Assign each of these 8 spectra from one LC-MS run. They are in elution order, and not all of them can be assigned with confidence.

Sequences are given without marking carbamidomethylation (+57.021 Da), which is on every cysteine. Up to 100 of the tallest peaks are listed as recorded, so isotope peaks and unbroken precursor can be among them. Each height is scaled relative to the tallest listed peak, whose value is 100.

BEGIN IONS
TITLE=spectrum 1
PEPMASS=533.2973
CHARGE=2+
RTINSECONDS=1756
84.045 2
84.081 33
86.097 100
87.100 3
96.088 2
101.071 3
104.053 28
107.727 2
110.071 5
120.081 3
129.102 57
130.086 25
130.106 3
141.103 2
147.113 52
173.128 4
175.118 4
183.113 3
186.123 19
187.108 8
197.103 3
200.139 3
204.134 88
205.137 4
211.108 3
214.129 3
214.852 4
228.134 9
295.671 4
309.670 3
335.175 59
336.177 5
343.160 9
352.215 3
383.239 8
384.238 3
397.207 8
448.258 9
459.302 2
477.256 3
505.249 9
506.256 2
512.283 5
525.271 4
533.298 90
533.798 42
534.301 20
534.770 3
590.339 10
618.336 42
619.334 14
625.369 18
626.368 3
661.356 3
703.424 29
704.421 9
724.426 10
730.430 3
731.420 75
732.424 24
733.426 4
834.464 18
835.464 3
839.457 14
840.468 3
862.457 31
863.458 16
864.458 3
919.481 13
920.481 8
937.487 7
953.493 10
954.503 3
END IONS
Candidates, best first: {"GRQYLIMGK": "99%"}
Matched intensity: 85%
Bond coverage: 6 of 8
From protein: Complement C5 (C5, P01031)
Residues the ladder does not order: G1-R2, Q3-Y4
Annotation: 84.045: immonium Q-NH3, 84.081: immonium K-NH3, 86.097: immonium L/I, 87.100: immonium L/I isotope, 101.071: immonium Q, 104.053: immonium M, 129.102: y1-H2O, 130.086: y1-NH3, 130.106: y1-H2O isotope, 147.113: y1, 186.123: y2-H2O, 187.108: y2-NH3, 197.103: b2-NH3, 204.134: y2, 205.137: y2 isotope, 214.129: b2, 309.670: b5++, 335.175: y3, 336.177: y3 isotope, 448.258: y4, 477.256: a4, 505.249: b4, 506.256: b4 isotope, 533.298: precursor++, 533.798: precursor++ isotope, 534.301: precursor++ 2nd isotope, 590.339: a5, 618.336: b5, 619.334: b5 isotope, 703.424: a6, 704.421: a6 isotope, 731.420: b6, 732.424: b6 isotope, 733.426: b6 2nd isotope, 834.464: a7, 835.464: a7 isotope, 862.457: b7, 863.458: b7 isotope, 864.458: b7 2nd isotope, 919.481: b8, 920.481: b8 isotope

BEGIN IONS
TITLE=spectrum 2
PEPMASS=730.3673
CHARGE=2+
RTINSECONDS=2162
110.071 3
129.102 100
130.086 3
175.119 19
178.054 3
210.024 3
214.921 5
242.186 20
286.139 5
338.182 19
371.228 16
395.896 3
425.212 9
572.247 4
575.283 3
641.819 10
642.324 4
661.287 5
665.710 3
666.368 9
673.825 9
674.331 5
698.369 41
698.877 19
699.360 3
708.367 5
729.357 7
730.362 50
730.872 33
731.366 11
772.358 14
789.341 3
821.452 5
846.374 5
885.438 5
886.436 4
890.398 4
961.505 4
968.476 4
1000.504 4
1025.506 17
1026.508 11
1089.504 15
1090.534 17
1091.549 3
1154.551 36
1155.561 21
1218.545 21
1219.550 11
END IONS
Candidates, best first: {"LKEGM[Oxidation]LSIM[Oxidation]SYR": "99%"}
Matched intensity: 60%
Bond coverage: 9 of 11
From protein: Complement C5 (C5, P01031)
Residues the ladder does not order: G4-M5, S7-I8
Annotation: 175.119: y1, 242.186: b2, 338.182: y2, 371.228: b3, 425.212: y3, 572.247: y4, 575.283: b5, 673.825: y11++, 674.331: y11++ isotope, 698.369: precursor-CH4SO++, 698.877: precursor-CH4SO++ isotope, 708.367: y6-CH4SO, 730.362: precursor++, 772.358: y6, 821.452: y7-CH4SO, 885.438: y7, 886.436: y7 isotope, 1025.506: y9-CH4SO, 1026.508: y9-CH4SO isotope, 1089.504: y9, 1154.551: y10-CH4SO, 1155.561: y10-CH4SO isotope, 1218.545: y10, 1219.550: y10 isotope

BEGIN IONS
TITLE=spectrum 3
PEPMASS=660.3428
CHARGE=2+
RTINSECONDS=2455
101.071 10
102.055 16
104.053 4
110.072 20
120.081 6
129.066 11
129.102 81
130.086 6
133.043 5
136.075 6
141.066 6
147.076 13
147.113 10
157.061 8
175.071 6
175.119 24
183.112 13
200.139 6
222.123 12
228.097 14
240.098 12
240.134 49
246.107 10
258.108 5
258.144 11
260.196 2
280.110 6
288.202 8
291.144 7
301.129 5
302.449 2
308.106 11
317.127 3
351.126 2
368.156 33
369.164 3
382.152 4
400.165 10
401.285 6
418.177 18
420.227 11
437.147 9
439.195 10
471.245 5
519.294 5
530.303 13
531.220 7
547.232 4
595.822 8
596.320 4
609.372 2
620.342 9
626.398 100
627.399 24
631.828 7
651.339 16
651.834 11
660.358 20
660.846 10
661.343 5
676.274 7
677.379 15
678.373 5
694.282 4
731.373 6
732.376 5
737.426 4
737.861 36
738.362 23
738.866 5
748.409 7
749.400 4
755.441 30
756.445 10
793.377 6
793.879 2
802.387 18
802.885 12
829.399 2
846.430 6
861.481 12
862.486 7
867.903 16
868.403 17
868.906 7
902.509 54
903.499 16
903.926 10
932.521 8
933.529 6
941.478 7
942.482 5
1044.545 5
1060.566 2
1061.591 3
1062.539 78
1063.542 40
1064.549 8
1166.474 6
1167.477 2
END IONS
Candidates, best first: {"EKCFEPQLLR": "99%"}
Matched intensity: 45%
Bond coverage: 8 of 9
From protein: Coagulation factor XII (F12, P00748)
Residues the ladder does not order: P6-Q7
Annotation: 101.071: immonium Q, 102.055: a1, 120.081: immonium F, 133.043: immonium C(cam), 175.119: y1, 240.134: b2-H2O, 258.144: b2, 280.110: int(CF-CO), 288.202: y2, 308.106: int(CF), 400.165: b3-H2O, 401.285: y3, 418.177: b3, 437.147: int(CFE), 547.232: b4-H2O, 595.822: y9++, 596.320: y9++ isotope, 609.372: y5-NH3, 626.398: y5, 627.399: y5 isotope, 651.339: precursor-H2O++, 676.274: b5-H2O, 694.282: b5, 737.426: y6-H2O, 755.441: y6, 756.445: y6 isotope, 902.509: y7, 1062.539: y8, 1063.542: y8 isotope, 1064.549: y8 2nd isotope

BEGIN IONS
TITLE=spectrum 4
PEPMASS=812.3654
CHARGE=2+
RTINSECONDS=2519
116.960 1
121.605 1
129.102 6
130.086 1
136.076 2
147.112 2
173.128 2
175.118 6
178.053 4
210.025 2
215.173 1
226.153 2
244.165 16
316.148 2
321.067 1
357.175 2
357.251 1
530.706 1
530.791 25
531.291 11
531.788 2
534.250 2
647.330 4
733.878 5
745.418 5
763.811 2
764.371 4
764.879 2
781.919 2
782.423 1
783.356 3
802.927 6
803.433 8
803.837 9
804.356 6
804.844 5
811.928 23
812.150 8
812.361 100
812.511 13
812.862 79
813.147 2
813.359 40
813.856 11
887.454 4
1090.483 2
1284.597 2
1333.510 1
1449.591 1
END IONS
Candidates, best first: {"CCQDGVTRLPMMR": "99%"}
Matched intensity: 69%
Bond coverage: 6 of 12
Residues the ladder does not order: Q3-D4, G5-T7, P10-M12
Annotation: 175.118: y1, 321.067: b2, 530.791: y9++, 531.291: y9++ isotope, 531.788: y9++ 2nd isotope, 534.250: y4, 647.330: y5, 803.433: y6, 803.837: precursor-NH3++, 812.361: precursor++, 812.862: precursor++ isotope, 813.359: precursor++ 2nd isotope, 813.856: precursor++ 3rd isotope, 887.454: y7-NH3, 1090.483: b9, 1449.591: b12

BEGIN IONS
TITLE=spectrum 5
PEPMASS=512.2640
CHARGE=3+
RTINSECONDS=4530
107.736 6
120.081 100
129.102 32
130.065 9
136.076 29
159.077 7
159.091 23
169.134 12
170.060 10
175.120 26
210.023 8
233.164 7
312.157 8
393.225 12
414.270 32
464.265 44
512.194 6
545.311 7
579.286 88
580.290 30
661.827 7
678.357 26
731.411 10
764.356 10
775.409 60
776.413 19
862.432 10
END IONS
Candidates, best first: {"WKNFPSPVDAAFR": "99%"}
Matched intensity: 70%
Bond coverage: 7 of 12
From protein: Hemopexin (HPX, P02790)
Residues the ladder does not order: W1-P5, A11-F12
Annotation: 120.081: immonium F, 159.091: immonium W, 175.120: y1, 312.157: int(PVD), 393.225: y3, 464.265: y4, 579.286: y5, 580.290: y5 isotope, 678.357: y6, 775.409: y7, 776.413: y7 isotope, 862.432: y8

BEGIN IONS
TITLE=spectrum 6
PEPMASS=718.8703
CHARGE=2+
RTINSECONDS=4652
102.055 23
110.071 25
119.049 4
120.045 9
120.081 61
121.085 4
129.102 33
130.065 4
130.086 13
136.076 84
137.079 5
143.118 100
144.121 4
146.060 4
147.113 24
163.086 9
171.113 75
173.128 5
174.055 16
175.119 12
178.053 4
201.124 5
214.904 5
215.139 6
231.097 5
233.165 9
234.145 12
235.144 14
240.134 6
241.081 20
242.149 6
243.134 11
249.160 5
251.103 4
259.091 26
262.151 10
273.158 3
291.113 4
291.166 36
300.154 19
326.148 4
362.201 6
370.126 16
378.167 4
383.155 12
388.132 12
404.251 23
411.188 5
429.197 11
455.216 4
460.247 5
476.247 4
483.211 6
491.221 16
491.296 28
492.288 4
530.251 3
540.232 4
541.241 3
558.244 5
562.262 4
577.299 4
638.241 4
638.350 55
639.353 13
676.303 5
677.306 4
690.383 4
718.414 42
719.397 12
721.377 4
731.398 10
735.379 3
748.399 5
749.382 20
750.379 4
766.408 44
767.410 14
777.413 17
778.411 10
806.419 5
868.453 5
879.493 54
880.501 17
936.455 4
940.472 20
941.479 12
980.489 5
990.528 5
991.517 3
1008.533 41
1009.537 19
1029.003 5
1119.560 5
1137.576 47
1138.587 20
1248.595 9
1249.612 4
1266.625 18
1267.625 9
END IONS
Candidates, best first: {"GLEEELQFSLGSK": "99%"}
Matched intensity: 65%
Bond coverage: 10 of 12
Residues the ladder does not order: G1-L2, F8-S9
Annotation: 102.055: immonium E, 120.081: immonium F, 121.085: immonium F isotope, 129.102: y1-H2O, 130.086: y1-NH3, 143.118: a2, 144.121: a2 isotope, 147.113: y1, 171.113: b2, 173.128: int(SL-CO), 201.124: int(SL), 215.139: int(LE-CO), 231.097: int(EE-CO), 234.145: y2, 241.081: int(EE-H2O), 242.149: int(LQ), 243.134: int(LE), 259.091: int(EE), 273.158: y3-H2O, 291.166: y3, 300.154: b3, 370.126: int(EEE-H2O), 388.132: int(EEE), 404.251: y4, 411.188: b4-H2O, 429.197: b4, 476.247: int(LQFS), 540.232: b5-H2O, 558.244: b5, 638.350: y6, 639.353: y6 isotope, 748.399: y7-H2O, 749.382: y7-NH3, 750.379: y7-NH3 isotope, 766.408: y7, 767.410: y7 isotope, 879.493: y8, 880.501: y8 isotope, 990.528: y9-H2O, 991.517: y9-NH3, 1008.533: y9, 1009.537: y9 isotope, 1119.560: y10-H2O, 1137.576: y10, 1138.587: y10 isotope, 1266.625: y11, 1267.625: y11 isotope

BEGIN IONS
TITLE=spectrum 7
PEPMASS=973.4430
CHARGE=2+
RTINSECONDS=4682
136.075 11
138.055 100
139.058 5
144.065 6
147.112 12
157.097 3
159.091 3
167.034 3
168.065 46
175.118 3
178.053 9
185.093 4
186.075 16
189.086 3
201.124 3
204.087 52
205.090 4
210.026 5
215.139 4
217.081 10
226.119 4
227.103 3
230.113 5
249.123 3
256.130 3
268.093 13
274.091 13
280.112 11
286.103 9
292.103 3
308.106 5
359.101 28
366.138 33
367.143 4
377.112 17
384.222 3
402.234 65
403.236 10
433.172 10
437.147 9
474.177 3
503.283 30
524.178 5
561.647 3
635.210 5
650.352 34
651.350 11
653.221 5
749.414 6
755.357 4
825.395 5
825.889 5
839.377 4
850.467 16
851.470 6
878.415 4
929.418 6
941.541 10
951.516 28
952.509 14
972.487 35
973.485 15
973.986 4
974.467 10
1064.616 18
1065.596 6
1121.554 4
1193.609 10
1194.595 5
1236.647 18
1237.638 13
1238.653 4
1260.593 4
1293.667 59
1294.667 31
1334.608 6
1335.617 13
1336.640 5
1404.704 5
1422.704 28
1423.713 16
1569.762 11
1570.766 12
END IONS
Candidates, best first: {"DTCFEGGDITTVFTPSAK": "99%"}
Matched intensity: 48%
Bond coverage: 12 of 17
From protein: Coagulation factor XI (F11, P03951)
Residues the ladder does not order: D1-T2, G7-I9, P15-A17
Annotation: 147.112: y1, 157.097: int(PS-CO), 185.093: int(PS), 189.086: a2, 201.124: y2-NH3, 215.139: int(IT), 217.081: b2, 249.123: int(FT), 256.130: int(PSA), 280.112: int(CF-CO), 308.106: int(CF), 359.101: b3-H2O, 377.112: b3, 384.222: y4-H2O, 402.234: y4, 403.236: y4 isotope, 437.147: int(CFE), 503.283: y5, 524.178: b4, 635.210: b5-H2O, 650.352: y6, 651.350: y6 isotope, 653.221: b5, 749.414: y7, 850.467: y8, 851.470: y8 isotope, 951.516: y9, 1236.647: y12, 1293.667: y13, 1294.667: y13 isotope, 1404.704: y14-H2O, 1422.704: y14, 1423.713: y14 isotope, 1569.762: y15, 1570.766: y15 isotope

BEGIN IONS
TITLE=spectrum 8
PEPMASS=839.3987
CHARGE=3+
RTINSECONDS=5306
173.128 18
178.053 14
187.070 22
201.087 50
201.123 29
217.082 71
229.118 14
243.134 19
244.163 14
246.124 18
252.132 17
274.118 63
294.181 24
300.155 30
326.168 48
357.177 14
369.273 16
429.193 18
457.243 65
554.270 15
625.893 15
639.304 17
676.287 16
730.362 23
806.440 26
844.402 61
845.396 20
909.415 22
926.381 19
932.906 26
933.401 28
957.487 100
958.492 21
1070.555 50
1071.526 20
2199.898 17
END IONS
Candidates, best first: {"DALENIDPATQMM[Oxidation]ILNCIYFK": "50%", "DALENIDPATQM[Oxidation]MILNCIYFK": "40%"}
From protein: Heparin cofactor 2 (SERPIND1, P05546)
Annotation for the leading candidate: 187.070: b2, 201.123: int(ID-CO), 229.118: int(ID), 243.134: int(LE), 294.181: y2, 300.155: b3, 326.168: int(IDP), 357.177: int(LEN), 429.193: b4, 457.243: y3, 639.304: b6-NH3, 730.362: y5, 844.402: y6, 957.487: y7, 958.492: y7 isotope, 1070.555: y8

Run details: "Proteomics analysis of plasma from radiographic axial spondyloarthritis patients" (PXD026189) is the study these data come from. Source organism: Homo sapiens. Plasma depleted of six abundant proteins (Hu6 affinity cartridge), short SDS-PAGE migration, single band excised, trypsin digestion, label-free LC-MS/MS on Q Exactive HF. Proteins were proteolysed with trypsin. Instrument used: Q Exactive HF.